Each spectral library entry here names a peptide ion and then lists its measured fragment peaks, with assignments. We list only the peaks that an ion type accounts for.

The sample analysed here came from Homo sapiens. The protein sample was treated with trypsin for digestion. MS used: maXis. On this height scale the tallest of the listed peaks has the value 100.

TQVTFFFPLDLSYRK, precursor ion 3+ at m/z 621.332
329.184 8 [b3]
466.281 5 [y3]
496.283 41 [y8 2+]
543.264 12 [internal-TFFF]
559.285 5 [b5-H2O]
666.401 17 [y5]
724.378 15 [b6]
781.423 21 [y6]
816.938 17 [y13 2+]
991.558 100 [y8]
1138.617 36 [y9]
1285.702 24 [y10]
1743.924 16 [y14-NH3]
Chance of being right: 99%

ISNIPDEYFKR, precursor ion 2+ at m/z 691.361
297.157 5 [b3-H2O]
315.169 17 [b3]
400.257 13 [a4]
428.251 7 [b4]
582.788 2 [y9-NH3 2+]
613.338 4 [y4]
742.390 10 [y5]
857.418 4 [y6]
937.443 2 [y7-NH3]
954.468 100 [y7]
1067.564 14 [y8]
1181.592 6 [y9]
1268.642 3 [y10]
Chance of being right: 99%

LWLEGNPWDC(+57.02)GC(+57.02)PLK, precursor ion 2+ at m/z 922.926
272.173 7 [a2]
300.168 18 [b2]
357.252 12 [y3]
413.251 9 [b3]
414.203 11 [internal-LEGN]
542.299 25 [b4]
696.342 28 [b6-NH3]
713.366 17 [b6]
734.336 9 [y6]
849.364 6 [y7]
1111.509 7 [b9]
1132.492 68 [y9]
1246.536 10 [y10]
1303.554 27 [y11]
1432.612 22 [y12]
1545.703 5 [y13]
1844.863 100 [precursor]
Chance of being right: 99%